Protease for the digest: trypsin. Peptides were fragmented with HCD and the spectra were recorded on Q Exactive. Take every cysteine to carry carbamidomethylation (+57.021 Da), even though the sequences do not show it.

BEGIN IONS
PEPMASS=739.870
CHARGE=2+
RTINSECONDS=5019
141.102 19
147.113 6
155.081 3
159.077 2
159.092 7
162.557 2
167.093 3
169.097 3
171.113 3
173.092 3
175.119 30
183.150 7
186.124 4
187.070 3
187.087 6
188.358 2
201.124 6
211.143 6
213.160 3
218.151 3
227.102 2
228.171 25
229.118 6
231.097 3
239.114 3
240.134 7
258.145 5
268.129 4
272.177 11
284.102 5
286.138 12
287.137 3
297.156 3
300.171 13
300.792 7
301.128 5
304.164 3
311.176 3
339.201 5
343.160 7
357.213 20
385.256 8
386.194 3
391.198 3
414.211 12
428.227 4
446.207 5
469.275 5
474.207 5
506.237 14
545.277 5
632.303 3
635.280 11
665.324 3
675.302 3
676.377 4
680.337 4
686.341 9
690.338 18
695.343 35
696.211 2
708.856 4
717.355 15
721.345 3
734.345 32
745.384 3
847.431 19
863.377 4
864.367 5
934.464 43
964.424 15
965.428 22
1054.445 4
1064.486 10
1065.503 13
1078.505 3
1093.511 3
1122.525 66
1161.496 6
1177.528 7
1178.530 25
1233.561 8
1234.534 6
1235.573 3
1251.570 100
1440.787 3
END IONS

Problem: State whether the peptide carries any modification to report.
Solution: No reportable modification.

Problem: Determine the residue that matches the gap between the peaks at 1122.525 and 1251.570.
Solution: The interval measures 129.045 and matches glutamate (E), residue mass 129.043.

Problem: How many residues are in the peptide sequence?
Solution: Its length is 13 residues.

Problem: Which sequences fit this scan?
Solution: VKEGMSIVEAMER - secure

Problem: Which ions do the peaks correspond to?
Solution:
159.077,internal EG-CO
175.119,y1
187.070,internal EG
201.124,internal SI
211.143,b2-NH3
213.160,internal IV
228.171,b2
229.118,internal VE
240.134,internal KE-H2O
258.145,internal KE
287.137,y2-NH3
304.164,y2
339.201,b3-H2O
357.213,b3
446.207,internal KEGM
506.237,y4
545.277,b5
632.303,b6
635.280,y5
690.338,y12^2+
734.345,y6
745.384,b7
847.431,y7
934.464,y8
1065.503,y9
1122.525,y10
1233.561,y11-H2O
1234.534,y11-NH3
1251.570,y11

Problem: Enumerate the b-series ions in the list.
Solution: b2, b3, b5, b6 and b7.